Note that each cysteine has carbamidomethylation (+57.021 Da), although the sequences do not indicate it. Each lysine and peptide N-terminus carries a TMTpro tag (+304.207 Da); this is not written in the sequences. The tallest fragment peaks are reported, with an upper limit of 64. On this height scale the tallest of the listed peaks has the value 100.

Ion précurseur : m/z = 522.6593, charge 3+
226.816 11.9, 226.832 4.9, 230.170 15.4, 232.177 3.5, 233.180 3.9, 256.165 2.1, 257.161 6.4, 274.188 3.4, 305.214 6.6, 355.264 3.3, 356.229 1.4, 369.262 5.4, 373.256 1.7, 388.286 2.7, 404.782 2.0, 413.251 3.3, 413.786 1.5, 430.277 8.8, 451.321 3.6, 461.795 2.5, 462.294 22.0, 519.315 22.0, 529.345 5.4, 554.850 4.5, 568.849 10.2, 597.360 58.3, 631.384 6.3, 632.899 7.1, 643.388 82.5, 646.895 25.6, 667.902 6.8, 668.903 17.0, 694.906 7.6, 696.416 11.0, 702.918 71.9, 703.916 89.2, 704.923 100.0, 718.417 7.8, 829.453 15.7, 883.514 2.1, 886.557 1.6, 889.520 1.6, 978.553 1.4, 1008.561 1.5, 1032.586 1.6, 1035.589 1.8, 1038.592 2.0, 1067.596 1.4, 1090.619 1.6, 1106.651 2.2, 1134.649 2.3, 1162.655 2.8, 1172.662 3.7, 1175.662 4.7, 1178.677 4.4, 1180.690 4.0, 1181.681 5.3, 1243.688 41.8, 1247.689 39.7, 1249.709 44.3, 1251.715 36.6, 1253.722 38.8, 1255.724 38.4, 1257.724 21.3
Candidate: KADNVGVVR
P(correct): 99%
PTMs: only the fixed ones | Bond coverage: 7 of 8 | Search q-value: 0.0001 | From protein: Flagellar assembly protein T C-terminal domain-containing protein (Bd2076, Q6MLD6) | Location: 134-142 | Species: Bdellovibrio bacteriovorus | Measured neutral mass: 1564.956 Da
Matched peaks: y6 at 643.388, b6 2+ at 597.360, b7 2+ at 646.895, b3 2+ at 462.294, b4 2+ at 519.315, y8 at 829.453, b5 2+ at 568.849, y4 at 430.277, cleaved tag at 305.214, y2-NH3 at 257.161, y5 at 529.345, b1 2+ at 369.262, y2 at 274.188, y4-NH3 at 413.251, internal-VGV at 256.165, b2 2+ at 404.782, y3 at 373.256, y3-NH3 at 356.229

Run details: Taxonomy: Bdellovibrio bacteriovorus HD100. Sample details: strain: HD100 and K-12 MG1655; material: cell pellet; genotype: wild type; medium: Ca/HEPES buffer. The digestion used trypsin. The mass spectrometer was Orbitrap Fusion Lumos.